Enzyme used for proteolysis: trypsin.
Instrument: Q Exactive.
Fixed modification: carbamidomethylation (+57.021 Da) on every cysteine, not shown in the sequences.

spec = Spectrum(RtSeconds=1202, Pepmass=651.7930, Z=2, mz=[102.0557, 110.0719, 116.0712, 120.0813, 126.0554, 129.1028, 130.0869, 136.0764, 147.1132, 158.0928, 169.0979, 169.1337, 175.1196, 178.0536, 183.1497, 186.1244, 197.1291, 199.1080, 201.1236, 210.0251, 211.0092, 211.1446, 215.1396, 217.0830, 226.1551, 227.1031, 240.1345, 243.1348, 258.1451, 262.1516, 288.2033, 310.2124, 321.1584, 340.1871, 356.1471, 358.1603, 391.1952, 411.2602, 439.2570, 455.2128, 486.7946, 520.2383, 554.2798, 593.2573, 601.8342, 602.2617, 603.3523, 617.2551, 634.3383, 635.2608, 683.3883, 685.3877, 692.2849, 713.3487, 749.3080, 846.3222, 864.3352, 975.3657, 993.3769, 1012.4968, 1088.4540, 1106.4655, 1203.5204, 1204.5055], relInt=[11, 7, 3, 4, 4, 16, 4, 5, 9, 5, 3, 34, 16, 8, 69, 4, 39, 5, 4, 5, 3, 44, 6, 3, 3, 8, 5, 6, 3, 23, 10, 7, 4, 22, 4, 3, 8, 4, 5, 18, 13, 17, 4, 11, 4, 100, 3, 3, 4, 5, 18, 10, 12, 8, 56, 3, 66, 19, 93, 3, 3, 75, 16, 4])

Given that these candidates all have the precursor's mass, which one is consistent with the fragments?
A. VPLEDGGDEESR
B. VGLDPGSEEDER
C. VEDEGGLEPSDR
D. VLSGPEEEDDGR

A; VPLEDGGDEESR. Looking at matched b and y ions, we get 16 for A, 3 for B, 3 for C and 3 for D.

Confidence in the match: 99%
Assigned peaks: immonium E at 102.0557 | y1-NH3 at 158.0928 | a2 at 169.1337 | y1 at 175.1196 | internal-PL-CO at 183.1497 | b2 at 197.1291 | internal-PL at 211.1446 | internal-LE-CO at 215.1396 | internal-ES at 217.0830 | internal-LE at 243.1348 | y2 at 262.1516 | b3 at 310.2124 | internal-PLE at 340.1871 | internal-LED at 358.1603 | y3 at 391.1952 | a4 at 411.2602 | b4 at 439.2570 | internal-PLED at 455.2128 | y4 at 520.2383 | b5 at 554.2798 | y11-H2O++ at 593.2573 | y11++ at 602.2617 | y5-H2O at 617.2551 | y5 at 635.2608 | y6 at 692.2849 | y7 at 749.3080 | y8-H2O at 846.3222 | y8 at 864.3352 | y9-H2O at 975.3657 | y9 at 993.3769 | y10-H2O at 1088.4540 | y10 at 1106.4655 | y11 at 1203.5204